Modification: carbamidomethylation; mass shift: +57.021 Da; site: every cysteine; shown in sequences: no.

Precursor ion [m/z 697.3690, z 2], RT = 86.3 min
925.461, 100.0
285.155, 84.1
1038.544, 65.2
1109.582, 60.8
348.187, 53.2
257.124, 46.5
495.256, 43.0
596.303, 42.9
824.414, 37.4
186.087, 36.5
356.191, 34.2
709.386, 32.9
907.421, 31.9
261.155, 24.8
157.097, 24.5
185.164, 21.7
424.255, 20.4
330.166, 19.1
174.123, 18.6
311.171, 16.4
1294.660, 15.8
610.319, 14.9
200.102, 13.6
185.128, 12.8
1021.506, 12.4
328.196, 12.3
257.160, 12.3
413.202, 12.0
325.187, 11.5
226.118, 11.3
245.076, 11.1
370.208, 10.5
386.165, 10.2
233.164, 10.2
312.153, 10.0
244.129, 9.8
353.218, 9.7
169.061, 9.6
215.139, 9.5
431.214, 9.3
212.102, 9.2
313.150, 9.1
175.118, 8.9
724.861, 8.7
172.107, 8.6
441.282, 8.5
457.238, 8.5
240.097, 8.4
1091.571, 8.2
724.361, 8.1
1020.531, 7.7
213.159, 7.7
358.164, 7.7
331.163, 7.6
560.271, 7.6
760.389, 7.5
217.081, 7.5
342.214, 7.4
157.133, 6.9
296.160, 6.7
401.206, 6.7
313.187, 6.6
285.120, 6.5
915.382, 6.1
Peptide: VGQALTDLTFSNK (confidence 99%)
Mods: none
Elemental formula: C61H100N16O21
Monoisotopic mass: 1392.7249 Da
Intensity explained: 73%
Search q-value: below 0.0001
Protein match: Large ribosomal subunit protein uL22 (rplV, Q5LW57)
Residues: 41-53
Measured neutral mass: 1392.723 Da
Order not fixed by the main ion series: N12-K13
Labelled peaks: 157.10 = b2 | 157.13 = int. AL-CO | 172.11 = int. QA-CO | 185.13 = int. AL | 186.09 = int. GQ | 200.10 = int. QA | 215.14 = int. LT | 217.08 = int. TD | 244.13 = y2-NH3 | 257.12 = int. GQA | 257.16 = a3 | 261.16 = y2 | 285.16 = b3 | 312.15 = int. LTD-H2O | 313.19 = int. QAL | 328.20 = a4 | 330.17 = int. LTD | 331.16 = y3-NH3 | 348.19 = y3 | 356.19 = b4 | 370.21 = int. GQAL | 401.21 = int. ALTD | 431.21 = int. TDLT | 495.26 = y4 | 596.30 = y5 | 610.32 = y11-H2O^2+ | 709.39 = y6 | 824.41 = y7 | 925.46 = y8 | 1020.53 = y9-H2O | 1038.54 = y9 | 1091.57 = y10-H2O | 1109.58 = y10 | 1294.66 = y12

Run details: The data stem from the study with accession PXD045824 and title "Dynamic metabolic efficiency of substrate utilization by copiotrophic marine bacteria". The study's record names Alteromonas macleodii and Ruegeria pomeroyi DSS-3. Experimental condition: strain: DSS-3; material: cells; medium: acetate. Peptides were generated by digestion with trypsin. Measured on Orbitrap Fusion.